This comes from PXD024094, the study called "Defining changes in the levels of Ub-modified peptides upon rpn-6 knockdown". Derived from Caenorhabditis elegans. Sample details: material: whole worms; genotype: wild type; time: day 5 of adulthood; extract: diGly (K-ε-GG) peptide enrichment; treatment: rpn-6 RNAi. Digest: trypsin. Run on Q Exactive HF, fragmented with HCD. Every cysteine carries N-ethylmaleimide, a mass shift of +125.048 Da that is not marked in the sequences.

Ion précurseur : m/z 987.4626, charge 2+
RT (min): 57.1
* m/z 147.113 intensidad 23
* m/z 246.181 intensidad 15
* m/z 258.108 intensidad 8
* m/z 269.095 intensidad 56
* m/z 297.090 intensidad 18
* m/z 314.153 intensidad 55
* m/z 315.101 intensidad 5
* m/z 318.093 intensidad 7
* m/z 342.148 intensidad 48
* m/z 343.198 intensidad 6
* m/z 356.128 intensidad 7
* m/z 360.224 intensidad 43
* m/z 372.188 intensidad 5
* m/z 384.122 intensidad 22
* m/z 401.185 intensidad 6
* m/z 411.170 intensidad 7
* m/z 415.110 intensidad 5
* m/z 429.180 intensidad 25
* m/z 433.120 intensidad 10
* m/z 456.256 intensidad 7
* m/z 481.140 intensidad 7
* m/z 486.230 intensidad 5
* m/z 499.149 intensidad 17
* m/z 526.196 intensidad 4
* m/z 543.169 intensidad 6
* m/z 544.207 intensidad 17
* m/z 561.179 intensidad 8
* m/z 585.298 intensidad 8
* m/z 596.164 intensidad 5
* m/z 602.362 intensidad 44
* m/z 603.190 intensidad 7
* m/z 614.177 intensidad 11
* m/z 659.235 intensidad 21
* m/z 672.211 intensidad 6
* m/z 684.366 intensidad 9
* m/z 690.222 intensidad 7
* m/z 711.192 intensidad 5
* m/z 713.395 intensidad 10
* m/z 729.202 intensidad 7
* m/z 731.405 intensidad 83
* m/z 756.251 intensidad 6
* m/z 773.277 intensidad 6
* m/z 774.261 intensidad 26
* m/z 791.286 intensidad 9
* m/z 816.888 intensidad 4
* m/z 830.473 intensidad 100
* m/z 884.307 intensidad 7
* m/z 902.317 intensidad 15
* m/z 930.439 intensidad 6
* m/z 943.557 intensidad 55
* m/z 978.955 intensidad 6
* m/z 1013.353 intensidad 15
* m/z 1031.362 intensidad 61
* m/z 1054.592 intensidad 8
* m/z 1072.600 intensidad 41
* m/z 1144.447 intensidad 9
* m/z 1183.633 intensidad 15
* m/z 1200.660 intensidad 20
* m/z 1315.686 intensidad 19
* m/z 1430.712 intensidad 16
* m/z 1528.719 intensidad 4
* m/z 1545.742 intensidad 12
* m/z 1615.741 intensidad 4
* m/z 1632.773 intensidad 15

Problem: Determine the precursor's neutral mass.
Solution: 1972.911 Da [(m/z − 1.00728) × 2].

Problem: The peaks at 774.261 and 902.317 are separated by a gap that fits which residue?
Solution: Here the gap is 128.056, a match for glutamine (Q) with its residue mass of 128.059.

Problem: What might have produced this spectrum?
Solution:
#1 CLSDDDQEIVEK(gg)NVK	0.99

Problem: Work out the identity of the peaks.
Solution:
y1: 147.113
y2: 246.181
int QE: 258.108
a2: 314.153
int SDD: 318.093
b2: 342.148
y3-NH3: 343.198
y3: 360.224
int EK(gg): 372.188
a3: 401.185
b3-H2O: 411.170
b3: 429.180
int SDDD: 433.120
int K(gg)NV: 456.256
int EK(gg)N: 486.230
b4-H2O: 526.196
b4: 544.207
int VEK(gg)N: 585.298
y4: 602.362
b5: 659.235
y5-H2O: 713.395
y5: 731.405
b6-H2O: 756.251
b6: 774.261
y13(2+): 816.888
y6: 830.473
b7-H2O: 884.307
b7: 902.317
y7: 943.557
precursor-NH3(2+): 978.955
b8-H2O: 1013.353
b8: 1031.362
y8-H2O: 1054.592
y8: 1072.600
b9: 1144.447
y9-NH3: 1183.633
y9: 1200.660
y10: 1315.686
y11: 1430.712
y12-NH3: 1528.719
y12: 1545.742
y13-NH3: 1615.741
y13: 1632.773